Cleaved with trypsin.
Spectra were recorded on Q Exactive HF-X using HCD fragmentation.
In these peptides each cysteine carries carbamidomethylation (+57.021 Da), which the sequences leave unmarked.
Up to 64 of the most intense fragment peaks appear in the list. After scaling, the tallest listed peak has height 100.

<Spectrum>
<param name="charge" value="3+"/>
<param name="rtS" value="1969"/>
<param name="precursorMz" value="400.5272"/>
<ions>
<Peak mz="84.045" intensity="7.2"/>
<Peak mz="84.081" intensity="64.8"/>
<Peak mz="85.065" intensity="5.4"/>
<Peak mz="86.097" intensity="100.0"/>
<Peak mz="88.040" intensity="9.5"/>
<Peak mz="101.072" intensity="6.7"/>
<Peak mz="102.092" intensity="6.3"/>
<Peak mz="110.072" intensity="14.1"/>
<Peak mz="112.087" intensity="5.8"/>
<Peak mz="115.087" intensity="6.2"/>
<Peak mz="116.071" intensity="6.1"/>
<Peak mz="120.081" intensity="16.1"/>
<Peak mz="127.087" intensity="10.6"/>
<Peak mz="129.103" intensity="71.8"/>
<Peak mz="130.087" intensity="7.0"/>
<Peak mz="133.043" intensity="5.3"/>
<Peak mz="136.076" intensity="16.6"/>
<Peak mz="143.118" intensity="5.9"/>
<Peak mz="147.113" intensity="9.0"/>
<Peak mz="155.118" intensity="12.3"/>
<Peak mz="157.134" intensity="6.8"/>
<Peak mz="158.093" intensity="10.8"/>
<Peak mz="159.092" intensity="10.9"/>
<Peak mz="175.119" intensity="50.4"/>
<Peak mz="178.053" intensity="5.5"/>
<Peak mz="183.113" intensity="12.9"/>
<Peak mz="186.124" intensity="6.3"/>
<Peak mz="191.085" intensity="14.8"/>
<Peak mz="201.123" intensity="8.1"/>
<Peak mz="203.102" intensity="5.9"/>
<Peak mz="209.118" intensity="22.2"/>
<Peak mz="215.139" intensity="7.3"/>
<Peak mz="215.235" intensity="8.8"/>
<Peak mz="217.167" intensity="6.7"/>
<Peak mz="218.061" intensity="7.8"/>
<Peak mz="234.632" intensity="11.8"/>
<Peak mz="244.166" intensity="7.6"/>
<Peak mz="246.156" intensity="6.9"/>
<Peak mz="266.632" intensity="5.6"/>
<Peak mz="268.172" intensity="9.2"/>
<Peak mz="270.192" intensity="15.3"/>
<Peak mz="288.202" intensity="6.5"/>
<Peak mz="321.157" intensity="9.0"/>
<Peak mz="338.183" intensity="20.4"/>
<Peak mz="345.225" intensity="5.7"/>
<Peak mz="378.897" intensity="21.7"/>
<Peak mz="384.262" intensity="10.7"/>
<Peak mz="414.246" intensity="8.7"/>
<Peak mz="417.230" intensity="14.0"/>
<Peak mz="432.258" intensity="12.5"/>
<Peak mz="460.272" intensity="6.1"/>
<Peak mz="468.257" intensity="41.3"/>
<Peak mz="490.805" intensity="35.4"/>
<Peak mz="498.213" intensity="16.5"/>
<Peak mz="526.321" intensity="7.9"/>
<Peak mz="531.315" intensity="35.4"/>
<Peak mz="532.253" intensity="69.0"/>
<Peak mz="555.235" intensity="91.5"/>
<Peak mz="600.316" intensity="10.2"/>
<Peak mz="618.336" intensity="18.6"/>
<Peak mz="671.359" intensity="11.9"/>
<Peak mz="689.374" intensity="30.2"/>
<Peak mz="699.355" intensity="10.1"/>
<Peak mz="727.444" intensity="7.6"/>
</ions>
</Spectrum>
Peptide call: RLM(ox)DLGCYR
Chance of being right: 99%
Chemical formula: C49H82N16O15S2
Theoretical neutral mass: 1198.5587 Da
Precursor error: +0.9 ppm
Observed mass: 1198.560 Da
Fragment ions:
- imm L/I, 86.097
- y(4), 555.235
- b(4), 532.253
- y(1), 175.119
- b(4)-CH4SO, 468.257
- b(3)^2, 209.118
- y(2), 338.183
- imm Y, 136.076
- y(3), 498.213
- b(2), 270.192
- b(3), 417.230
- y(1)-NH3, 158.093
- b(2)-NH3^2, 127.087
- imm D, 88.040
- y(2)-NH3, 321.157
- internal-GC, 218.061
- imm R-NH3, 112.087
- b(4)^2, 266.632
- imm C(cam), 133.043